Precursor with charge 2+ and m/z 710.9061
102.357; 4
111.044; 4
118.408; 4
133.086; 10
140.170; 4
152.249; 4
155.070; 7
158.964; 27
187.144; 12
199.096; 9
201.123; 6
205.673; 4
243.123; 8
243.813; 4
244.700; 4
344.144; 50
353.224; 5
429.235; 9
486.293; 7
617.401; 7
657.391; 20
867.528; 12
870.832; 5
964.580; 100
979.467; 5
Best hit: IDDLPPLPLVSNK - 90%
Modified residues: none
Error: +0.2 ppm
Intensity explained: 59%
Backbone bonds with an ion: 4 of 12
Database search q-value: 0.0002
Source protein: Putative subtilase family protein (NCAV_0189, A0A2K5AP55)
Protein's organism: Candidatus Nitrosocaldus
Residues whose order the peaks leave open: I1-D3, P6-L7, P8-K13
Identified fragments:
102.357; 4 none
111.044; 4 none
118.408; 4 none
133.086; 10 none
140.170; 4 none
152.249; 4 none
155.070; 7 none
158.964; 27 none
187.144; 12 none
199.096; 9 none
201.123; 6 a2
205.673; 4 none
243.123; 8 none
243.813; 4 none
244.700; 4 none
344.144; 50 b3
353.224; 5 none
429.235; 9 none
486.293; 7 none
617.401; 7 PPLPLV internal
657.391; 20 y6
867.528; 12 y8
870.832; 5 none
964.580; 100 y9
979.467; 5 none

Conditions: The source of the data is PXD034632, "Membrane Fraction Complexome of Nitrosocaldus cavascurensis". The sample under study is from Candidatus Nitrosocaldus cavascurensis. Conditions of this sample: material: cell membrane fraction; medium: freshwater medium with 1 mM ammonium chloride and 1 mM pyruvate; setting: bioreactor batch culture at 68 °C, pH 7.0; extract: n-dodecyl-beta-D-maltoside solubilized membrane proteins, blue-native PAGE gel bands. The digest was prepared with trypsin. Instrument | Q Exactive HF. Note that fragments of known charge are reported as if singly charged.